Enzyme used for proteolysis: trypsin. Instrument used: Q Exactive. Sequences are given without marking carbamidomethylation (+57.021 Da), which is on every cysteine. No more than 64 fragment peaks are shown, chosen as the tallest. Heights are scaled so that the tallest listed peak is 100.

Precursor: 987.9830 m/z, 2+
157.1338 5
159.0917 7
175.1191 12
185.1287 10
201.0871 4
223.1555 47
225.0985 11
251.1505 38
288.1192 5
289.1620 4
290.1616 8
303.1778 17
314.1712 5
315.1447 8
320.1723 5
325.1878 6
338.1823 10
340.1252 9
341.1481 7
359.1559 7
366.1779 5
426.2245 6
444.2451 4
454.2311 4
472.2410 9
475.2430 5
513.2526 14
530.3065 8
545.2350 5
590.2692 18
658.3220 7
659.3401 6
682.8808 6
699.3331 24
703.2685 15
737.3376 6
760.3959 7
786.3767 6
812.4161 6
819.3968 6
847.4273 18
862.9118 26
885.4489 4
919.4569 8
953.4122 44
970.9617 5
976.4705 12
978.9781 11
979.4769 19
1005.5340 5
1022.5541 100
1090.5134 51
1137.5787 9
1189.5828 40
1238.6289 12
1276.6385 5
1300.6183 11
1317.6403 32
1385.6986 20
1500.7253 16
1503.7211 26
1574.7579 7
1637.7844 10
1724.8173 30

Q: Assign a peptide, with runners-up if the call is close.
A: {"HISHDFTDPLIWSHNR": "99%"}

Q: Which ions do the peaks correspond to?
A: {"159.09": "imm. W", "175.12": "y1", "223.16": "a2", "225.10": "SH internal", "251.15": "b2", "289.16": "y2", "320.17": "b3-H2O", "338.18": "b3", "340.13": "SHD internal", "426.22": "y3", "475.24": "b4", "513.25": "y4", "590.27": "b5", "699.33": "y5", "737.34": "b6", "812.42": "y6", "819.40": "y13++", "862.91": "y14++", "919.46": "y15++", "953.41": "b8", "978.98": "prec-H2O++", "979.48": "prec-NH3++", "1005.53": "y8-NH3", "1022.55": "y8", "1137.58": "y9", "1238.63": "y10", "1276.64": "b11", "1385.70": "y11", "1500.73": "y12", "1637.78": "y13", "1724.82": "y14"}
Probably co-isolated: IAESAWQVNESTENIGAR/2 at m/z 987.98, with b2 185.13, y3 303.18, b3 314.17, b5 472.24, y5 530.31, b6 658.32, y6 659.34, y7 760.40, b7 786.38, y8 847.43, b8 885.45, y9 976.47, y10 1090.51, y11 1189.58, y12 1317.64, y13 1503.72, y14 1574.76